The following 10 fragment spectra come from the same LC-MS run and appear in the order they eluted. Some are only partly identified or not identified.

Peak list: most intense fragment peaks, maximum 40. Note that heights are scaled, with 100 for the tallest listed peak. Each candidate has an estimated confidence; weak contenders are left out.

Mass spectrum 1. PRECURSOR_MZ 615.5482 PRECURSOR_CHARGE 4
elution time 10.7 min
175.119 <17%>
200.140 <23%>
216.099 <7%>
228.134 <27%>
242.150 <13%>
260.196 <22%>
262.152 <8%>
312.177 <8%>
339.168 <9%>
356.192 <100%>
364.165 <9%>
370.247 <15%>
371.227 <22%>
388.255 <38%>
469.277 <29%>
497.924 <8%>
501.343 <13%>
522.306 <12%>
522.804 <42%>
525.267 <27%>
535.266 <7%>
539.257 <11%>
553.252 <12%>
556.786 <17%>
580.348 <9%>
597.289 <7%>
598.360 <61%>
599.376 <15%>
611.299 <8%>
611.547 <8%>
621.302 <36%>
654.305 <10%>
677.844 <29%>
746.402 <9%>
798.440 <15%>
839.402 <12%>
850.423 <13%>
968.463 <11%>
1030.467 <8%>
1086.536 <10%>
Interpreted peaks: y1 +R (175.119); y2 +S (262.152); y11++ (556.786); y12++ +E (621.302); y13++ +I (677.844); y14+++ +H (497.924); b6 (839.402); b8++ +EH (553.252); p-NH3++++ (611.299); p-NH3++++ M+1 (611.547)
Possible sequences:
  RPFWHDEHIEGGHSSTARPSR | 90%
Calculated monoisotopic mass: 2458.1639 Da
Bonds covered: 7 of 20
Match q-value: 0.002

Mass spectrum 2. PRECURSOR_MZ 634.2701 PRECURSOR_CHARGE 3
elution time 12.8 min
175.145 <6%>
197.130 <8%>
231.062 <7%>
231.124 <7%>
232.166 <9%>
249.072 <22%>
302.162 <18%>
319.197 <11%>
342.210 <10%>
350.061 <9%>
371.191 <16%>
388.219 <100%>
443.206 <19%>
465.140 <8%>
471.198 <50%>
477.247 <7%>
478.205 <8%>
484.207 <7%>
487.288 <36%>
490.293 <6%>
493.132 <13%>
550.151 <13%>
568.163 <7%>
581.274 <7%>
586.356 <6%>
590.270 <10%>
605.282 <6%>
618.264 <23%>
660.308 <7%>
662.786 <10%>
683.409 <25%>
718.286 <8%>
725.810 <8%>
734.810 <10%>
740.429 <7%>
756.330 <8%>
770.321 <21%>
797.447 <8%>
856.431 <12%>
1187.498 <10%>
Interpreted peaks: y2 +DD (249.072); b2 +DD (231.062); b11 (1187.498); b12++ +H (662.786); b14++ +SG (734.810); b15++ +A (770.321); b4-H2O (478.205); b14-H2O++ (725.810)
Possible sequences:
  DDKHGGYEDAVHSGALDD | 90%
Calculated monoisotopic mass: 1899.7871 Da
Bonds covered: 6 of 17
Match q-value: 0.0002

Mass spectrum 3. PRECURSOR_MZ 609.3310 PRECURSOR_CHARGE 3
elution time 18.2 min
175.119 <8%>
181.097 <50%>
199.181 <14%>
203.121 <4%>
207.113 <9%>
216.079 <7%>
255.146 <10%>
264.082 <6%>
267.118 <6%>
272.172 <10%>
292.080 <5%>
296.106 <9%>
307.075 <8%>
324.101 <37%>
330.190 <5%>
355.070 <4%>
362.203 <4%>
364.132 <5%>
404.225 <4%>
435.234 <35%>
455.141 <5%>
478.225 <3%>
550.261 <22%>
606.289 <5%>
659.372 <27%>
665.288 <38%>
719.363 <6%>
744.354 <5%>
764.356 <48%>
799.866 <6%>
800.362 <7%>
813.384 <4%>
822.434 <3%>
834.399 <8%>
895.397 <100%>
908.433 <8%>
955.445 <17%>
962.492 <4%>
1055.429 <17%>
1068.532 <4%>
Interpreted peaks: y3 +TNK (362.203); y6 +PSI (659.372); y6++ (330.190); b8 (744.354); b10 +PN (955.445); b10++ (478.225); b11 +L (1068.532)
Possible sequences:
  AAAGTKEDPNLVPSITNK | 55%
  something else | 45%
Further peaks fit a co-eluting peptide: YC[Carbamidomethyl]MVDDYPR, charge 2, m/z 609.75; its peaks: y1 (175.119); y2 (272.172); b2 (324.101); y3 (435.234); b3 (455.141); y4 (550.261); y5 (665.288); y6 (764.356); y7 (895.397); y8 (1055.429)

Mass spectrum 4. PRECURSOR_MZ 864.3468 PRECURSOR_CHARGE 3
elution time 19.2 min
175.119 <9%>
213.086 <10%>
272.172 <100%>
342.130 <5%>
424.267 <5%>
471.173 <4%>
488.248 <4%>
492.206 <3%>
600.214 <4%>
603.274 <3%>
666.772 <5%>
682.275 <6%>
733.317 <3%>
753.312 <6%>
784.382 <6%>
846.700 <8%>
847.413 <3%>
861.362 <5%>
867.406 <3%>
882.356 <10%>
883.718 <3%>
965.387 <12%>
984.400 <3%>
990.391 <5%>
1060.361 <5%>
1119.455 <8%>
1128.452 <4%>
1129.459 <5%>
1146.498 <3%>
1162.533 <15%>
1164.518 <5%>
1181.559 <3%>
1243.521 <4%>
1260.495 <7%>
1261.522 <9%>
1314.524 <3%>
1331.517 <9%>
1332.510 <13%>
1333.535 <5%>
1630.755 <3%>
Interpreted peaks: y1 +R (175.119); y2 +P (272.172); y4 +TD (488.248); y5 +D (603.274); y7 +EE (861.362); y8 +E (990.391); y9 +E (1119.455); y11 +PD (1331.517); b5 (682.275); b6 +A (753.312); b7 +E (882.356); b8++ +T (492.206); b4-H3PO4 (424.267); b7-H3PO4 (784.382); b8-H2O (965.387); b9-H2O (1128.452); b10-H3PO4 (1162.533); int. PD (213.086); int. PDE (342.130); int. PDEE (471.173); int. PDEEE (600.214); b9-H2O M+1 (1129.459); y11 M+1 (1332.510)
Possible sequences:
  RVS[Phospho]VC[Carbamidomethyl]AETYNPDEEEEDTDPR | 99%
Calculated monoisotopic mass: 2590.0167 Da
Bonds covered: 12 of 20
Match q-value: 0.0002

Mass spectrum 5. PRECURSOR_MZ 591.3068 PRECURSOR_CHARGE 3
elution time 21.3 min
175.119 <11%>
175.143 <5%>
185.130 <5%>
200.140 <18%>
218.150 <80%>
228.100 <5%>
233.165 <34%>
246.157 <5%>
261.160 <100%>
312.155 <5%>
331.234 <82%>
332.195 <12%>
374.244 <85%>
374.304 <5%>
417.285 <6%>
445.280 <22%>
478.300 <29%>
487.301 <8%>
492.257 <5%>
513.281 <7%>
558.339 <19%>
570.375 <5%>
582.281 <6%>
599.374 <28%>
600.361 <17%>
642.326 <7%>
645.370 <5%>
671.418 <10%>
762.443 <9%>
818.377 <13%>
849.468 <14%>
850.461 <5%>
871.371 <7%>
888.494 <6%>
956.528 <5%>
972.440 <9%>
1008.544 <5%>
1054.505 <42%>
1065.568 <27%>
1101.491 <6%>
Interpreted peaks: y1 +R (175.119); y2 +A (246.157); y4 +QI (487.301); y5 +A (558.339); y6 +L (671.418); b4 (513.281); b5 +E (642.326); b8 +TND (972.440); b9 +E (1101.491)
Possible sequences:
  RQLDETNDELAQIAR | 90%
Calculated monoisotopic mass: 1770.8860 Da
Bonds covered: 8 of 14
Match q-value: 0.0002

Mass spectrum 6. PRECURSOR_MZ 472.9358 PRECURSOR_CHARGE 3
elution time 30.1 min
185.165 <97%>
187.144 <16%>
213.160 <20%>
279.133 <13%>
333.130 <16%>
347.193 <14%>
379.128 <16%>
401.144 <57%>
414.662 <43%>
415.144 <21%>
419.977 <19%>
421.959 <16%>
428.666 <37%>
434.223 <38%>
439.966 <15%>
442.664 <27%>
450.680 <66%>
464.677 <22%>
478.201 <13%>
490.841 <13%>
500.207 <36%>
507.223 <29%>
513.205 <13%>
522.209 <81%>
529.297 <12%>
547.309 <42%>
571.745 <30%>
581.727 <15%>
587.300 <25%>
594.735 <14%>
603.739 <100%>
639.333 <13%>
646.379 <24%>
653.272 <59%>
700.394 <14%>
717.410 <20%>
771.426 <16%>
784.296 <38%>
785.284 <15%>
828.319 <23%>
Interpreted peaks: y3 +AEK (347.193); y4 +S (434.223); y5 +L (547.309); y6 +V (646.379); y7 +A (717.410); b5 (587.300); b6 +I (700.394); b7 +A (771.426); y5-H2O (529.297); a2 (187.144)
Possible sequences:
  TLKDEIAVLSAEK | 99%
Calculated monoisotopic mass: 1415.7872 Da
Bonds covered: 6 of 12
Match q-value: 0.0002

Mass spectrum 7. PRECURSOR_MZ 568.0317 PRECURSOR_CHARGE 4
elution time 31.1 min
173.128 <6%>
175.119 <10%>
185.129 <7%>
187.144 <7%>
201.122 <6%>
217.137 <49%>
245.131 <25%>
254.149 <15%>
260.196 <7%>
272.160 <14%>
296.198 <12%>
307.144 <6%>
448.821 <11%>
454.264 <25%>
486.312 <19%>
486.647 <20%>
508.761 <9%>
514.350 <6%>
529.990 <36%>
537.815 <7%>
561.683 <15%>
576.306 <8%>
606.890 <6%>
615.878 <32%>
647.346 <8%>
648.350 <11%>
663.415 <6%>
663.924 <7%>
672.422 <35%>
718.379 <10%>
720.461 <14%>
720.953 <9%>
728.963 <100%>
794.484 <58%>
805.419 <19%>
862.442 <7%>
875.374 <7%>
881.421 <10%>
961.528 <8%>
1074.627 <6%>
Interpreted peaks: y2 +C[Carbamidomethyl]K (307.144); b5 (648.350); b7 +VD (862.442); b8 +V (961.528)
Possible sequences:
  KVIC[Carbamidomethyl]FVDVSTLNVEDKDC[Carbamidomethyl]K | 25%
  something else | 75%

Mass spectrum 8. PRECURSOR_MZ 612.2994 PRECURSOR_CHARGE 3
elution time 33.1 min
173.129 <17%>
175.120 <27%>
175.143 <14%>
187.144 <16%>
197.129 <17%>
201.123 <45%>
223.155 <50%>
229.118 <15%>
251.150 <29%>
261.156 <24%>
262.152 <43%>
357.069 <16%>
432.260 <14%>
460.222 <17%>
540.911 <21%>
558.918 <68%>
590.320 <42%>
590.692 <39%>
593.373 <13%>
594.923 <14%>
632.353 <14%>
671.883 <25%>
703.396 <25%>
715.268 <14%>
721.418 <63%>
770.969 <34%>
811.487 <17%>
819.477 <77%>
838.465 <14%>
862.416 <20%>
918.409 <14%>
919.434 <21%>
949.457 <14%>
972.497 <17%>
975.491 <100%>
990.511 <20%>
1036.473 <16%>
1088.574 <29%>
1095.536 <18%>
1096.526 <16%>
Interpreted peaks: y2 +NK (261.156); y5 +SLE (590.320); y6 +I (703.396); y9 +GTE (990.511); y9-H2O (972.497); b6-NH3 (715.268)
Possible sequences:
  WNTDNTLGTEISLENK | 90%
Calculated monoisotopic mass: 1833.8745 Da
Bonds covered: 4 of 15
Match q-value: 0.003

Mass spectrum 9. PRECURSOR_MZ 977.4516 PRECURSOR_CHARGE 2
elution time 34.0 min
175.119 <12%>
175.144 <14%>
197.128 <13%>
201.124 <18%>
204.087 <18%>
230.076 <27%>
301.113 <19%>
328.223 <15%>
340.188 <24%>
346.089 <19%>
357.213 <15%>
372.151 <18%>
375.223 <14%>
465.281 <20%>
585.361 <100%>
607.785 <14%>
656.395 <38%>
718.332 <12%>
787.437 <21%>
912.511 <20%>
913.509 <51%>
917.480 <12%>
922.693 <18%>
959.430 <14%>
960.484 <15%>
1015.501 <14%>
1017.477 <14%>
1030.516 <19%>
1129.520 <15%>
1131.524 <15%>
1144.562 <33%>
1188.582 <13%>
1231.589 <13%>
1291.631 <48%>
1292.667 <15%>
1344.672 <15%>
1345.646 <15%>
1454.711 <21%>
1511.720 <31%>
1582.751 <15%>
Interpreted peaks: y3 +EVK (375.223); y5 +PI (585.361); y6 +A (656.395); y7 +M (787.437); y9 +NE (1030.516); y10 +N (1144.562); y11 +F (1291.631); y13 +GY (1511.720); y14 +A (1582.751); b4 (372.151); y3-H2O (357.213); int. ND (230.076); int. AND (301.113); int. PIE (340.188)
Possible sequences:
  AANDAGYFNNEMAPIEVK | 99%
Calculated monoisotopic mass: 1952.8938 Da
Bonds covered: 9 of 17
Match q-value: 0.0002

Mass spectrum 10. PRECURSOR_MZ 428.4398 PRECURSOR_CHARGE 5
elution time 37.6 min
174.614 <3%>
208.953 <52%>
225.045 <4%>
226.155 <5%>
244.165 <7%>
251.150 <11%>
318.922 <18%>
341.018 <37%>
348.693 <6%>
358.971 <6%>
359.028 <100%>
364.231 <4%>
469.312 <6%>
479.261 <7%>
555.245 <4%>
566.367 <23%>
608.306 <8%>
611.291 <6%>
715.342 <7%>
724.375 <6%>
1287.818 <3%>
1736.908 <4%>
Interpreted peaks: y2 +PK (244.165); y4 +PK (469.312); y5 +P (566.367); b2 +LH (251.150); b3 +I (364.231); b4 +D (479.261); b5 +E (608.306); y2-H2O (226.155)
Possible sequences:
  LHIDEILSHSWLQPPKPK | 90%
Calculated monoisotopic mass: 2137.1684 Da
Bonds covered: 7 of 17
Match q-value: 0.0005

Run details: Material from Mustela nigripes was analysed. Semen from wild and captive black-footed ferrets kept on different diets (wild prairie dog diet, control horsemeat diet, vitamin E supplemented diet, carcass diet) was profiled by proteomics and transcriptomics to explore links between diet, captivity and fertility. For proteomics, semen from animals of the same diet group was pooled because protein amounts were small. Conditions of this sample: material: semen (pooled by diet group); method: C18 nanoLC 60 min, Orbitrap Exploris 480, data-dependent acquisition. The proteins underwent trypsin digestion.